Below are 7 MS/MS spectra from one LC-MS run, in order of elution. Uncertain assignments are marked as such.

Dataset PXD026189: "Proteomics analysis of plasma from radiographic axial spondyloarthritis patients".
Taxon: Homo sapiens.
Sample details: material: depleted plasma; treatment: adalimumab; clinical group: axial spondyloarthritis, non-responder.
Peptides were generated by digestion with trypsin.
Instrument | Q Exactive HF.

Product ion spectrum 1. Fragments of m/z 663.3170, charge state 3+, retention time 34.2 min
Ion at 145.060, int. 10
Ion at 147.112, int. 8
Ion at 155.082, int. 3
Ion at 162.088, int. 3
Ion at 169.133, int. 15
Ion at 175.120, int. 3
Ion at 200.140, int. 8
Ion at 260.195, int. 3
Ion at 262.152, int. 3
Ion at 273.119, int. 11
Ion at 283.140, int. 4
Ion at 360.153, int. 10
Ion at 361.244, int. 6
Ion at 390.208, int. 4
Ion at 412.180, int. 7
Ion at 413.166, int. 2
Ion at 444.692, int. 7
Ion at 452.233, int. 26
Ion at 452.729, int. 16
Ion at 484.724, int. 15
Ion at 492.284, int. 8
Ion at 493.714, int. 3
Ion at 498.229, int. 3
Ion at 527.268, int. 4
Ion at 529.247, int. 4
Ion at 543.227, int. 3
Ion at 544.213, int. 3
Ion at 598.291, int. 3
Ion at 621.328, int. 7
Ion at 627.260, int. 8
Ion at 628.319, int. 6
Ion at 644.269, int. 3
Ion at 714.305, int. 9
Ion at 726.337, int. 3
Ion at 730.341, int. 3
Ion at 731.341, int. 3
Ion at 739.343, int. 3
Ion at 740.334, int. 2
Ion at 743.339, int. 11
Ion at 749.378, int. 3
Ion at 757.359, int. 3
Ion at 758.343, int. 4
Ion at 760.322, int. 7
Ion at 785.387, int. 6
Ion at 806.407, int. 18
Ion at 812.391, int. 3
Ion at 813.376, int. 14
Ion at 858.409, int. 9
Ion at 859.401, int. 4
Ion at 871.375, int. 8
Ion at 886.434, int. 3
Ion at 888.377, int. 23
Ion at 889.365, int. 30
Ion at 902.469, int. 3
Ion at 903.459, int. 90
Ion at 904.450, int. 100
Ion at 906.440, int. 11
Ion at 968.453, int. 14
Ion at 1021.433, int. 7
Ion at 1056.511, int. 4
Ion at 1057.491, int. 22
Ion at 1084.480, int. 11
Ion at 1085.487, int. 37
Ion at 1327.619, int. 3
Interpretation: SGQSEDRQ[Deamidated]PVPGQQ[Deamidated]MTLK
Estimated probability: 85%
Next best: none of these (prob. 15%)
Elemental formula: C81H134N24O32S; Intensity explained: 48%; Cleavages seen: 14 of 17; Taxon: Homo sapiens
Ion assignments:
mz,ion
145.060,b2
147.112,y1
155.082,PG internal
260.195,y2
273.119,b3
283.140,PGQ internal
360.153,b4
361.244,y3
412.180,PGQQ[Deamidated] internal
452.233,y8^2+
492.284,y4
493.714,b9^2+
498.229,DRQ[Deamidated]P internal
621.328,y5
644.269,PGQQ[Deamidated]MT internal
749.378,y6
760.322,b7
806.407,y7
858.409,y15^2+
886.434,y8-NH3
889.365,b8
903.459,y8
1057.491,a10
1085.487,b10

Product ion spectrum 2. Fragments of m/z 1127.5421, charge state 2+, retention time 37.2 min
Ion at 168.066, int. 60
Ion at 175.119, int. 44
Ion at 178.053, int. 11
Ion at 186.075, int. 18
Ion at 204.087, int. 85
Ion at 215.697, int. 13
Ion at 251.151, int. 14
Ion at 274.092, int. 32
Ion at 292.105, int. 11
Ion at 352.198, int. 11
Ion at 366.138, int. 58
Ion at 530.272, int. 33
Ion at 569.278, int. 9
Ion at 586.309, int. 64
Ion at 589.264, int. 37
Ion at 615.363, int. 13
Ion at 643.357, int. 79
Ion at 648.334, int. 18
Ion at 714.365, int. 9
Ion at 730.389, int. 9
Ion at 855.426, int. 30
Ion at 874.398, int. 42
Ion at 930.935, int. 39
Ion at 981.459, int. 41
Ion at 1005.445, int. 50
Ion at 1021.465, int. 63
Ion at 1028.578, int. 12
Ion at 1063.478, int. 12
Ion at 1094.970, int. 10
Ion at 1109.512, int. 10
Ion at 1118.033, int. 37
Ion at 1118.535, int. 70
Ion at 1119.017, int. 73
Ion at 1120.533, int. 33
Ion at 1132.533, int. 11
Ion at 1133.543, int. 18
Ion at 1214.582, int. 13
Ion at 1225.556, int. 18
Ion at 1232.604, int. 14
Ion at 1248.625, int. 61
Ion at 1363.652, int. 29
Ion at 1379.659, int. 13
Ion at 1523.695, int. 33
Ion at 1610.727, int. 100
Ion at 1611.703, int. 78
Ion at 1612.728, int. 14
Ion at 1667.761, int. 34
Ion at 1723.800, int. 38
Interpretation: KYTHLSC[Carbamidomethyl]DKVFC[Carbamidomethyl]QPWQR with an M+1 precursor
Estimated probability: 99%
Elemental formula: C100H149N29O27S2; Intensity explained: 62%; Cleavages seen: 13 of 16; Taxon: Homo sapiens
Ion assignments:
mz,ion
175.119,y1
251.151,HL internal
352.198,THL internal
530.272,b4
569.278,y4-NH3
586.309,y4
615.363,a5
643.357,b5
714.365,y5
730.389,b6
874.398,y6
930.935,y14^2+
981.459,y15^2+
1005.445,b8
1021.465,y7
1118.033,precursor-H2O^2+
1118.535,precursor-NH3^2+
1120.533,y8
1133.543,b9
1214.582,b10-H2O
1232.604,b10
1248.625,y9
1363.652,y10
1379.659,b11
1523.695,y11
1610.727,y12
1667.761,b13
1723.800,y13

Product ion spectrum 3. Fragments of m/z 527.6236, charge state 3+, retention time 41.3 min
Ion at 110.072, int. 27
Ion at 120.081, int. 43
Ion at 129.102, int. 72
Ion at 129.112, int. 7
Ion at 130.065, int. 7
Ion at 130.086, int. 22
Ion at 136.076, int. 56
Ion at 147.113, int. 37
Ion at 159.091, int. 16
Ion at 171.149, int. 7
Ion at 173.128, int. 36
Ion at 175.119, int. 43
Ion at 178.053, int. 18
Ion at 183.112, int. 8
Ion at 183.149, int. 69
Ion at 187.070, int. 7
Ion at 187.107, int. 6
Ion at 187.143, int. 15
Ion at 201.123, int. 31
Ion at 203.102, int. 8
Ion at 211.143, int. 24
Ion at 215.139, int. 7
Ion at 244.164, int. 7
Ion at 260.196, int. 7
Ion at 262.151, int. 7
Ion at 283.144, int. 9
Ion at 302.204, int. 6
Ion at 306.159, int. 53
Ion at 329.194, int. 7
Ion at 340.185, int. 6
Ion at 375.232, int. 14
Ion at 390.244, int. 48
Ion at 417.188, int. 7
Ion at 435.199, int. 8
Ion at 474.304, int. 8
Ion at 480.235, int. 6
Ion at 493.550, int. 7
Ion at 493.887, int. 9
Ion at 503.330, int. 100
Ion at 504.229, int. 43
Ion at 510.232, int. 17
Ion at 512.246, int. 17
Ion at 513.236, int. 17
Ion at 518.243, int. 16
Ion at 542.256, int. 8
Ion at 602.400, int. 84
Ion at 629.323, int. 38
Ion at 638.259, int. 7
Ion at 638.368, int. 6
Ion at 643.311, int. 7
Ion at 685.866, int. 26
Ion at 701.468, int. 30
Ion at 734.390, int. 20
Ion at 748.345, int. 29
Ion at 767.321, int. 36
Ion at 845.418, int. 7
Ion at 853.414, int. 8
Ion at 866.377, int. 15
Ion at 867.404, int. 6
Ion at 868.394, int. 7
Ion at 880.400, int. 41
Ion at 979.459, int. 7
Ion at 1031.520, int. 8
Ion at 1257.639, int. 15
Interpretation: IPIED[Dehydrated]GSGEVVLSRK
Estimated probability: 30%
Next best: IPIEDGS[Dehydrated]GEVVLSRK (prob. 20%); IPIEDGSGE[Dehydrated]VVLSRK (prob. 20%); IPIE[Dehydrated]DGSGEVVLSRK (prob. 20%)
Taxon: Homo sapiens
Ion assignments for the first candidate:
mz,ion
129.102,y1-H2O
129.112,immonium R
130.086,y1-NH3
147.113,y1
173.128,LS-CO internal
183.112,LS-H2O internal
183.149,a2
187.070,GE internal
201.123,LS internal
211.143,b2
340.185,PIE internal
390.244,y3
503.330,y4
602.400,y5
629.323,y12^2+
685.866,y13^2+
701.468,y6
734.390,y14^2+
880.400,b9
979.459,b10
1257.639,y12

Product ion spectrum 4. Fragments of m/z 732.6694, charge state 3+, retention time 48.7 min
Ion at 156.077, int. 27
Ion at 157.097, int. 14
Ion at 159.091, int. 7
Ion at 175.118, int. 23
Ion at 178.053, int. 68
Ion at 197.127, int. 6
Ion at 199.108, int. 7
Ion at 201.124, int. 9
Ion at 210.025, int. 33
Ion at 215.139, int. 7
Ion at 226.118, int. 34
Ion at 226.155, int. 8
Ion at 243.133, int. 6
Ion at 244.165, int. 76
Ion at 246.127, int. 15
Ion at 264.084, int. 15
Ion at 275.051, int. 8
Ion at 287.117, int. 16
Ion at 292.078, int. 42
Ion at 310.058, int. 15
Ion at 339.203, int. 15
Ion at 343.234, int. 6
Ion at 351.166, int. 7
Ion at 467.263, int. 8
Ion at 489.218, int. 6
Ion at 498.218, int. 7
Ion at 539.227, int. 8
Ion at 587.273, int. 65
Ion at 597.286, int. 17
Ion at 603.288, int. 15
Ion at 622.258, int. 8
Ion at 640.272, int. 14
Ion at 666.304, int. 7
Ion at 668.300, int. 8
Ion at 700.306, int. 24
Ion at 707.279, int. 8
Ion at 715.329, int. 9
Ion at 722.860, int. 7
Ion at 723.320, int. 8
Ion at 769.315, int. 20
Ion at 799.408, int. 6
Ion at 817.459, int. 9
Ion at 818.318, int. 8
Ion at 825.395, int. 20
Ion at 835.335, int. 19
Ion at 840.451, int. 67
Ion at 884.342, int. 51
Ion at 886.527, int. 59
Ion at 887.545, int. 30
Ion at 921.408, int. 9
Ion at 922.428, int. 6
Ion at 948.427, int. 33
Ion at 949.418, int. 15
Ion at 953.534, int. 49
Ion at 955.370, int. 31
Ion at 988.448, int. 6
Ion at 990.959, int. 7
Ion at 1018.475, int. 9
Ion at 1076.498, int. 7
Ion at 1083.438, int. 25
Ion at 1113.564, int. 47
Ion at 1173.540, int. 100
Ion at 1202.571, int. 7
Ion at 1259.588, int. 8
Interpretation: KC[Carbamidomethyl]SYTEDAQC[Carbamidomethyl]ID[Dehydrated]GTIEVPK
Estimated probability: 40%
Next best: KC[Carbamidomethyl]SYTEDAQC[Carbamidomethyl]IDGTIE[Dehydrated]VPK (prob. 25%); KC[Carbamidomethyl]SYTEDAQC[Carbamidomethyl]IDGT[Dehydrated]IEVPK (prob. 20%)
Taxon: Homo sapiens
Ion assignments for the first candidate:
mz,ion
226.155,y2-H2O
244.165,y2
343.234,y3
539.227,b4
622.258,b5-H2O
640.272,b5
769.315,b6
840.451,y8
884.342,b7
953.534,y9
955.370,b8
1083.438,b9
1113.564,y10

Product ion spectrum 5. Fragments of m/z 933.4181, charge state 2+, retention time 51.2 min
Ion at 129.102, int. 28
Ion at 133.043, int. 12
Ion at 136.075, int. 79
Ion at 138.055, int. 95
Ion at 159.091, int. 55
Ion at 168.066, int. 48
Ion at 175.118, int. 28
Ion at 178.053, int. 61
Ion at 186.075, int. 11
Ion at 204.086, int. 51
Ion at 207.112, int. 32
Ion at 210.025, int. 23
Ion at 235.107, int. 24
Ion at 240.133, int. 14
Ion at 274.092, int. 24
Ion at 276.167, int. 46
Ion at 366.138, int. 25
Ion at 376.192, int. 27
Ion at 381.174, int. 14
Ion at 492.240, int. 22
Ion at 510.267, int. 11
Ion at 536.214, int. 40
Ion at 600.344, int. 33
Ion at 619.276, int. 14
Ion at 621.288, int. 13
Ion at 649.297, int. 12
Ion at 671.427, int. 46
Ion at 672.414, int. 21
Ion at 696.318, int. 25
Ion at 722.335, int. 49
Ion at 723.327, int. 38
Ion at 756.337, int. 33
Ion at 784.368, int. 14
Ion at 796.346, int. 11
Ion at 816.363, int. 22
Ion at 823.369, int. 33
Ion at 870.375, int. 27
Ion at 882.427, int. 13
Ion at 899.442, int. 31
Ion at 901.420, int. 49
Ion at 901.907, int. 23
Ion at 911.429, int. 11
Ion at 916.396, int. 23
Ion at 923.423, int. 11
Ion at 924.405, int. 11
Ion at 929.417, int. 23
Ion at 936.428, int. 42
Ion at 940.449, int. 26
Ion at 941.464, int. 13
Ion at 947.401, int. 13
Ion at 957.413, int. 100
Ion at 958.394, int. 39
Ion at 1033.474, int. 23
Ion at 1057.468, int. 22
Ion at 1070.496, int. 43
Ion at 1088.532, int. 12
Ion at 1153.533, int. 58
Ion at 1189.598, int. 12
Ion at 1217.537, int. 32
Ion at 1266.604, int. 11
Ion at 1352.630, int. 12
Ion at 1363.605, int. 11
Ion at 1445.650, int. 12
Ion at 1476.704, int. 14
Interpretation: AYWDIM[Oxidation]ISNHQN[Deamidated]SNR
Estimated probability: 60%
Next best: AYWDIM[Oxidation]ISNHQ[Deamidated]NSNR (prob. 40%)
Taxon: Homo sapiens
Ion assignments for the first candidate:
mz,ion
136.075,immonium Y
159.091,immonium W
175.118,y1
207.112,a2
235.107,b2
376.192,y3
536.214,b4
619.276,y5
649.297,b5
723.327,y12^2+
756.337,y6
784.368,y13-CH4SO^2+
796.346,b6
816.363,y13^2+
870.375,y7
901.420,precursor-CH4SO^2+
924.405,precursor-H2O^2+
957.413,y8
1070.496,y9
1153.533,y10-CH4SO
1217.537,y10
1445.650,y12

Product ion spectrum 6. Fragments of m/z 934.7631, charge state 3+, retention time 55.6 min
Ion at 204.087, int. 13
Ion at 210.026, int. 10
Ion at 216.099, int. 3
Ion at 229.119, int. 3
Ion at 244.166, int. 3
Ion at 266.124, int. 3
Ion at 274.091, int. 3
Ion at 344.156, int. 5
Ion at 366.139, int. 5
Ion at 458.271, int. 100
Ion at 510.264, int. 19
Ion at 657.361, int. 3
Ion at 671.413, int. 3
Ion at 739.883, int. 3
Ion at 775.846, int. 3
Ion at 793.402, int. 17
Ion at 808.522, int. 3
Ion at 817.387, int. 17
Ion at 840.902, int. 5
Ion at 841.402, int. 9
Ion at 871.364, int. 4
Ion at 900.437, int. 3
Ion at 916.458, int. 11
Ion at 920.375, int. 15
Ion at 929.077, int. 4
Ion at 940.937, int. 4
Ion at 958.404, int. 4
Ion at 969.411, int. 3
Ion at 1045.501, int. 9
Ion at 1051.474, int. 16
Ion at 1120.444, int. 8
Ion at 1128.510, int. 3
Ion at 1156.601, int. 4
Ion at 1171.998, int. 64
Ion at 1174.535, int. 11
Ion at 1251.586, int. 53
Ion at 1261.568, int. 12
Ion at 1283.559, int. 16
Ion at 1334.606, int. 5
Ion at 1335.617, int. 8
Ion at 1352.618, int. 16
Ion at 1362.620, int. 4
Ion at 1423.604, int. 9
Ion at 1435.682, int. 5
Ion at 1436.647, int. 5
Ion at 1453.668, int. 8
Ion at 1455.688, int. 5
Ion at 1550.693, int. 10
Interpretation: NYC[Carbamidomethyl]RNPDAEIRPWC[Carbamidomethyl]YTMDPSVR with an M+2 precursor
Estimated probability: 55%
Next best: none of these (prob. 45%)
Ion assignments:
mz,ion
344.156,y6-NH3^2+
458.271,y4
775.846,y12-NH3^2+
840.902,y13^2+
841.402,y13^2+ M+1
920.375,b7
940.937,y15^2+
1120.444,b9
1171.998,b18^2+
1334.606,y21-H2O^2+
1550.693,y12-NH3

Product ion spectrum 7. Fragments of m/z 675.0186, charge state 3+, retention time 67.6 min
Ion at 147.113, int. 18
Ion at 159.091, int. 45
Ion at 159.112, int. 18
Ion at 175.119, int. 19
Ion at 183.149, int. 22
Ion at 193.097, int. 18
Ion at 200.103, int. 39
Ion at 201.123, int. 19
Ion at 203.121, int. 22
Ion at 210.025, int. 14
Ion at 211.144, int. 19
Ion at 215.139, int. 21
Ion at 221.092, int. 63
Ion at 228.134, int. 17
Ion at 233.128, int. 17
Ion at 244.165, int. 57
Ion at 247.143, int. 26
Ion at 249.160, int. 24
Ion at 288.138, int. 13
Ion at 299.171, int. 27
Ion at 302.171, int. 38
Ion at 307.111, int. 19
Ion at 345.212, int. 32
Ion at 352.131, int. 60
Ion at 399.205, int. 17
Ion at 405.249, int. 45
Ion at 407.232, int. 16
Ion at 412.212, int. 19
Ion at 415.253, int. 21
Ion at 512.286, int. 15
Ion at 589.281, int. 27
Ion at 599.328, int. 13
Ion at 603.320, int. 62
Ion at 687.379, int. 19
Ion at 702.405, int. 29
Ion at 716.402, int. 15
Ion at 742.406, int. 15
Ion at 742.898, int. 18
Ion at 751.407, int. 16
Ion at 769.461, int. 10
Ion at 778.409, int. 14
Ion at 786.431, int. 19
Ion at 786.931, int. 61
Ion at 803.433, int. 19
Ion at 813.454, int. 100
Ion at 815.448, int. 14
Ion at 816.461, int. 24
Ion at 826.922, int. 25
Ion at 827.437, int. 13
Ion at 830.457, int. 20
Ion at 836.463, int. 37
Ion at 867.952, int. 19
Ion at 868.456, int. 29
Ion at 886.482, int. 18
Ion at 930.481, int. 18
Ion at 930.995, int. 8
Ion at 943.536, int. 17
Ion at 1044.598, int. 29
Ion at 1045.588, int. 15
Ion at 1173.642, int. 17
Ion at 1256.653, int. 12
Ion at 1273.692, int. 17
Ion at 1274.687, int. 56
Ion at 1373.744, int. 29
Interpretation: YGMVAQVTQ[Deamidated]TLKLEDTPK
Estimated probability: 98%
Elemental formula: C89H147N21O30S; Intensity explained: 42%; Cleavages seen: 15 of 17; Taxon: Homo sapiens
Ion assignments:
mz,ion
147.113,y1
193.097,a2
221.092,b2
244.165,y2
288.138,GMV internal
299.171,VAQ internal
345.212,y3
352.131,b3
589.281,y5
687.379,y12^2+
742.406,y13-H2O^2+
742.898,y13-NH3^2+
751.407,y13^2+
778.409,y14-NH3^2+
786.931,y14^2+
830.457,y7
836.463,y15^2+
930.481,y17^2+
943.536,y8
1044.598,y9
1173.642,y10
1256.653,y11-H2O
1274.687,y11
1373.744,y12